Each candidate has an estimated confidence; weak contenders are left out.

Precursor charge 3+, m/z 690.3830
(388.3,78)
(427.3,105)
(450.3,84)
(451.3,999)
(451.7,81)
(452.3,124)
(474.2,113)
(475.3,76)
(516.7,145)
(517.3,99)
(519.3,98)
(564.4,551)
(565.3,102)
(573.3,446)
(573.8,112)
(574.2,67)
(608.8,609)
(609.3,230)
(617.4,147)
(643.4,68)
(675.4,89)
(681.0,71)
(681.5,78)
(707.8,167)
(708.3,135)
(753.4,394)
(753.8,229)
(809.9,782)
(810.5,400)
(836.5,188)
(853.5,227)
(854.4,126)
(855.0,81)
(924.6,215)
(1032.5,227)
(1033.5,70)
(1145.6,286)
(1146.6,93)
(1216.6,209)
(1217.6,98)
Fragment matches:
| m/z | ion |
|---|---|
| 427.3 | y4 2+ |
| 451.3 | y1 |
| 516.7 | b7 2+ |
| 519.3 | y6 2+ |
| 564.4 | y2 |
| 565.3 | y2 13C |
| 573.3 | b8 2+ |
| 608.8 | b9 2+ |
| 617.4 | y8 2+ or b3-H2O |
| 675.4 | y3-H2O |
| 753.4 | b11 2+ |
| 809.9 | b12 2+ |
| 836.5 | b5 or y4-NH3 |
| 853.5 | y4 |
| 854.4 | y4 13C |
| 924.6 | y5 |
| 1032.5 | b7 |
| 1033.5 | b7 13C |
| 1145.6 | b8 |
| 1146.6 | b8 13C |
| 1216.6 | b9 |
| 1217.6 | b9 13C |
Assignment: (+304.21)-AVC(+57.02)NSPVIAC(+57.02)ELK(+304.21) - confident, 99%
Modified residues: a TMTpro tag on the N-terminus, carbamidomethylation on C3, carbamidomethylation on C10 and a TMTpro tag on K13
Mass error: -1.7 ppm
Share of listed intensity explained: 73%
Backbone bonds with an ion: 5 of 12
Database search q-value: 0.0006
Neutral mass: 2068.127 Da
Order not shown by the fragments: A1-V7, C10-E11

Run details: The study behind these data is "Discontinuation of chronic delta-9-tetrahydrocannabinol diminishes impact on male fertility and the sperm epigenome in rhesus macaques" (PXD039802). The sample is from Macaca mulatta. Seminal fluid proteins digested on S-Trap micro with trypsin, labelled with TMTpro 18-plex in two plexes with pooled references; 2D reversed-phase fractionation (20 fractions), 140-min LC, Orbitrap Fusion SPS-MS3. Experimental condition: run type: fraction series; material: seminal fluid; mixed conditions: pre-THC, moderate THC, heavy THC and post-discontinuation samples plus pooled reference. enzyme=trypsin. The mass spectrometer used for acquisition was Orbitrap Fusion. Fragment tolerance: 0.5 m/z.